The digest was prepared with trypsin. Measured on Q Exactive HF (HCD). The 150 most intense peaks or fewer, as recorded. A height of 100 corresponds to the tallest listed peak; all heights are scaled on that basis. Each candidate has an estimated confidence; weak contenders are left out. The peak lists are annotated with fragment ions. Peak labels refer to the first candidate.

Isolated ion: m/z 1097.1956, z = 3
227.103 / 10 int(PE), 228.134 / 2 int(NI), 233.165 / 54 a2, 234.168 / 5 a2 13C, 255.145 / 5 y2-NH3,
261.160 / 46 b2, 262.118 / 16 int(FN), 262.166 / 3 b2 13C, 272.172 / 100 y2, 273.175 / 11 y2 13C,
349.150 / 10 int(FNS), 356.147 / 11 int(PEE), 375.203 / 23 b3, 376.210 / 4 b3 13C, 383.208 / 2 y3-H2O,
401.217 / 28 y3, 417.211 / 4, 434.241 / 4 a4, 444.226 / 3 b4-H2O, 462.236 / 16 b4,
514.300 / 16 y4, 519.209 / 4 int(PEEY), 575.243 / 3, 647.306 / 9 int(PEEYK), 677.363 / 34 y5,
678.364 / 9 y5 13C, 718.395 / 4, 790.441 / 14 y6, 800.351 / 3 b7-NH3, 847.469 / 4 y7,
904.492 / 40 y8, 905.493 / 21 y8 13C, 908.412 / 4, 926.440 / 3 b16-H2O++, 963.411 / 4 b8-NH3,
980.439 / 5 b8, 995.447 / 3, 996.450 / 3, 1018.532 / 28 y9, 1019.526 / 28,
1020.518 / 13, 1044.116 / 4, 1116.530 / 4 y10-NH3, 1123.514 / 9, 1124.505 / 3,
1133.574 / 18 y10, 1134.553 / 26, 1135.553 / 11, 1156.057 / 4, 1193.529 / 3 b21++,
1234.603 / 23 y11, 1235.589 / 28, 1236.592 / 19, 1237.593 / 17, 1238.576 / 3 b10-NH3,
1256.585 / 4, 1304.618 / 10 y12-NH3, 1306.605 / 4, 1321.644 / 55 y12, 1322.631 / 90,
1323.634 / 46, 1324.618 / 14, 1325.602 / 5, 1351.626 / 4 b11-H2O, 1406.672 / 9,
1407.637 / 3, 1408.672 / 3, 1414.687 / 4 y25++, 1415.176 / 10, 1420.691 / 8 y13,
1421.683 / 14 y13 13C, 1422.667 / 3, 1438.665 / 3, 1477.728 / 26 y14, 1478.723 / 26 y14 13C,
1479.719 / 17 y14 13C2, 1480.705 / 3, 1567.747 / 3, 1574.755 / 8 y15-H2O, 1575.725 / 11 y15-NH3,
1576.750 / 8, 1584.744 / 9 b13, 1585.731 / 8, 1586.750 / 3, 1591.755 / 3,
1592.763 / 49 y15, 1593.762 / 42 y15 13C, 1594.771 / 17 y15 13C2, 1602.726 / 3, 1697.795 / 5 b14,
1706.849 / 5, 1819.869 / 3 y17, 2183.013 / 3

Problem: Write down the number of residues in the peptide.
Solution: Its length is 29 residues.

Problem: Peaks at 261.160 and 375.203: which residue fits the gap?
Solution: It works out to 114.043, which fits asparagine (N) (residue mass 114.043).

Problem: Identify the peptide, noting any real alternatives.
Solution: IFNSPEEYKFNTNIN[Deamidated]GVSTDNGGLYIEPR (confidence 95%) / IFNSPEEYKFNTNINGVSTDN[Deamidated]GGLYIEPR (confidence 5%)

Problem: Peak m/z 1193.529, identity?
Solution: Ion: b21++. m/z: 1193.529. Corresponds to the first 21 residues (IFNSPEEYKFNTNINGVSTDN), charge 2+.